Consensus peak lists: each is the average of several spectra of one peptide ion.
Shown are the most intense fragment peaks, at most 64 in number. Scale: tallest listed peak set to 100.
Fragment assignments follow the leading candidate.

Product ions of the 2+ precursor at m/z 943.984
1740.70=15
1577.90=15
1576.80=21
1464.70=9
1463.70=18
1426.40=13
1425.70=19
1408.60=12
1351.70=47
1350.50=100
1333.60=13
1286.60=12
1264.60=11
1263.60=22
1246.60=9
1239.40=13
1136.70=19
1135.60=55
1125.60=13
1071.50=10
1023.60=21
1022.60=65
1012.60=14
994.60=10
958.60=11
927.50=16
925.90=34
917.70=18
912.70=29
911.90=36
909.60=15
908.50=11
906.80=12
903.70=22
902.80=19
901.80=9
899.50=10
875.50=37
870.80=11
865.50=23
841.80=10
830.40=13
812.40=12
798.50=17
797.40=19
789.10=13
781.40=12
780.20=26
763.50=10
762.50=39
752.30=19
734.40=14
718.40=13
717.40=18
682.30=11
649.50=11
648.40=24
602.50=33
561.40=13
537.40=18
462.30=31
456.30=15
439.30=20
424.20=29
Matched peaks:
y4: 462.30
y5 +V: 561.40
y6 +S: 648.40
y7 +N: 762.50
y8 +L: 875.50
y9 +M[Oxidation]: 1022.60
y10 +I: 1135.60
y11 +Q: 1263.60
y13 +LS: 1463.70
y14 +L: 1576.80
y14 2+: 789.10
b3 +YM[Oxidation]L: 424.20
b4 +L: 537.40
b6 +SQ: 752.30
b7 +I: 865.50
b8 +M[Oxidation]: 1012.60
b9 +L: 1125.60
b12 +NSV: 1425.70
y11-NH3: 1246.60
b6-H2O: 734.40
b12-NH3: 1408.60
y6 isotope: 649.50
y7 isotope: 763.50
y9 isotope: 1023.60
y10 isotope: 1136.70
y11 isotope: 1264.60
y13 isotope: 1464.70
y14 isotope: 1577.90
Peptide: YM[Oxidation]LLSQIM[Oxidation]LNSVSEVK
Probability correct: 0.99
Matched intensity: 46%
Cleavages seen: 11 of 15
Organism: Schizosaccharomyces pombe

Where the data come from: Taxonomy: Schizosaccharomyces pombe. Fragmented by CID. Fragment m/z values are accurate only to about 0.5.